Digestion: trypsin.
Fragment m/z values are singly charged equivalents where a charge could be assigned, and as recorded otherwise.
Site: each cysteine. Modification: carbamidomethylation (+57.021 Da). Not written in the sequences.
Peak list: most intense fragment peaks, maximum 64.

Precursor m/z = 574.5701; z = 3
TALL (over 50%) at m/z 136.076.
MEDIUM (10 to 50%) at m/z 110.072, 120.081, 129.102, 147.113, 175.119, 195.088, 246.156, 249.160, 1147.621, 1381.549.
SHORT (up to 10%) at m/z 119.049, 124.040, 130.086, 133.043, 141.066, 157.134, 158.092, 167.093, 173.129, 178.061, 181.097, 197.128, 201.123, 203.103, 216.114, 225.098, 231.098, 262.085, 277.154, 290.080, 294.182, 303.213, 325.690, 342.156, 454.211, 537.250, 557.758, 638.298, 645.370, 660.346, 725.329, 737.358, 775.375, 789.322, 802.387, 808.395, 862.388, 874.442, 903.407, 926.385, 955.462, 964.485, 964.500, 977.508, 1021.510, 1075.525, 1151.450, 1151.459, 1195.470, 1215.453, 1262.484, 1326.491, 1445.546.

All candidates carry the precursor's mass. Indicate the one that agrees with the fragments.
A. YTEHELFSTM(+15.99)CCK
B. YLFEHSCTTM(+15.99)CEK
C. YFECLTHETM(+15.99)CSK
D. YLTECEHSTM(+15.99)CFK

Choose D, YLTECEHSTM(+15.99)CFK. Looking at matched b and y ions, we get 1 for A, 3 for B, 1 for C and 8 for D.

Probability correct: 99%
Fragment matches:
- imm(H), 110.072
- imm(F), 120.081
- y1-H2O, 129.102
- y1-NH3, 130.086
- imm(C(cam)), 133.043
- imm(Y), 136.076
- y1, 147.113
- internal TE-CO, 203.103
- internal HS, 225.098
- internal TE, 231.098
- a2, 249.160
- internal EC-CO, 262.085
- b2, 277.154
- internal EC, 290.080
- y2, 294.182
- y3, 454.211
- y4-CH4SO, 537.250
- y5-CH4SO, 638.298
- y6-CH4SO, 725.329
- y6, 789.322
- y7-CH4SO, 862.388
- y7, 926.385
- y9-CH4SO, 1151.459
- y9, 1215.453
- y10-H2O, 1326.491
- y11-CH4SO, 1381.549
- y11, 1445.546